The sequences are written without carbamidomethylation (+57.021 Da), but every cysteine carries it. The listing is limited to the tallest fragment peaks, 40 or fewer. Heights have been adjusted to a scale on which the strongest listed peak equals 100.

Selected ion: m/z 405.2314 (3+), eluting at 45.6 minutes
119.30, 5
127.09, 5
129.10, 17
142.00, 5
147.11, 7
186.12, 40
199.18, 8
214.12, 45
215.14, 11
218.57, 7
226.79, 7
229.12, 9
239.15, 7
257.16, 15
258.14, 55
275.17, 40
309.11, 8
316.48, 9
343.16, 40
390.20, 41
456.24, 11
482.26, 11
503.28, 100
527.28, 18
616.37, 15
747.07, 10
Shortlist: {"NVQ(deam)IAAILDQK": 0.90, "N(deam)VQIAAILDQK": 0.10}
Theoretical neutral mass: 1212.6714 Da | Error: +0.8 ppm | Explained intensity: 83% | Cleavages seen: 9 of 10 | Protein match: RUN and FYVE domain-containing protein 2 (RUFY2, Q8WXA3) | Location: 196-206 | Taxon: Homo sapiens | Residues the ladder does not order: N1-V2
Peaks accounted for (best match): 129.10: y1-18 | 147.11: y1 | 186.12: a2 | 214.12: b2 | 229.12: internal VQ(deam) | 257.16: y2-18 | 258.14: y2-17 | 275.17: y2 | 343.16: b3 | 390.20: y3 | 456.24: b4 | 503.28: y4 | 527.28: b5 | 616.37: y5

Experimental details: Species of origin: Homo sapiens. Proteins were cut into peptides with trypsin. Fragmented by HCD.